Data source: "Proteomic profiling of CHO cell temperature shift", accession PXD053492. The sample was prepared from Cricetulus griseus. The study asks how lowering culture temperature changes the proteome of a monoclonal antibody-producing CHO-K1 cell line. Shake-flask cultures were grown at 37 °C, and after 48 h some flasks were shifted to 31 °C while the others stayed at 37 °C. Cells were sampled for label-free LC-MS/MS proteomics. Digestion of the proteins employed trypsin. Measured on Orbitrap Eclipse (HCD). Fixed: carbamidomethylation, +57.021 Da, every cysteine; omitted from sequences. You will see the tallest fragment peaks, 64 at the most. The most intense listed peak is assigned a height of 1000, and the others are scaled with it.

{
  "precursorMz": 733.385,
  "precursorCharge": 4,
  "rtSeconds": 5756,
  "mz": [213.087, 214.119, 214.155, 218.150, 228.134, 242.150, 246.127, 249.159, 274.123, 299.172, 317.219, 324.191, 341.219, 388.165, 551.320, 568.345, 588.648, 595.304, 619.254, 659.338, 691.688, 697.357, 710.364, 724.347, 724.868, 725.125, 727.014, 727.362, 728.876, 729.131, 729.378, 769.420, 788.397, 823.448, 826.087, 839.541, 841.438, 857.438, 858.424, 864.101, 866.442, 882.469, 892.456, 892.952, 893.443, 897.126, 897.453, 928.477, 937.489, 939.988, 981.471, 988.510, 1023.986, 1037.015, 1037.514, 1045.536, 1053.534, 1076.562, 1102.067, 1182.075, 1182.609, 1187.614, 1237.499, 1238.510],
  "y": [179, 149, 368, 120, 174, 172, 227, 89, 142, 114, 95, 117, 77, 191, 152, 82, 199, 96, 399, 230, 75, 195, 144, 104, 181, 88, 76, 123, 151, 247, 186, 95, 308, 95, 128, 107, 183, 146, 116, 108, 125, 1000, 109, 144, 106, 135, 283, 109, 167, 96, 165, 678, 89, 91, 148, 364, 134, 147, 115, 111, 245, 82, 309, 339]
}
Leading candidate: QLVNICINPDPEKRPDIAYVYDVAK (strong, 90%)
Modifications: only the fixed ones
Molecular formula: C131H208N34O40S
Share of listed intensity explained: 68%
Residues whose order the peaks leave open: Q1-L2, P11-E12, K13-I17, Y19-V20, Y21-D22, A24-K25
Assignments: 218.150 [y(2)]; 317.219 [y(3)]; 595.304 [y(5)]; 857.438 [y(7)]; 928.477 [y(8)]; 769.420 [y(13)++]; 882.469 [y(15)++]; 588.648 [y(15)+++]; 939.988 [y(16)++]; 988.510 [y(17)++]; 659.338 [y(17)+++]; 1045.536 [y(18)++]; 697.357 [y(18)+++]; 1102.067 [y(19)++]; 1182.075 [y(20)++]; 788.397 [y(20)+++]; 826.087 [y(21)+++]; 864.101 [y(22)+++]; 897.126 [y(23)+++]; 242.150 [b(2)]; 341.219 [b(3)]; 568.345 [b(5)]; 1037.015 [y(18)-NH3++]; 324.191 [b(3)-NH3]; 551.320 [b(5)-NH3]; 710.364 [b(6)-H2O]; 823.448 [b(7)-H2O]; 937.489 [b(8)-H2O]; 214.155 [a(2)]; 728.876 [precursor-H2O++++]; 729.131 [precursor-NH3++++]; 213.087 [internal-PD]; 214.119 [internal-VN]; 228.134 [internal-NI]; 246.127 [internal-IC-CO]; 274.123 [internal-IC]; 388.165 [internal-NIC]; 729.378 [precursor-NH3++++ iso1]; 897.453 [y(23)+++ iso1]; 1037.514 [y(18)-NH3++ iso1]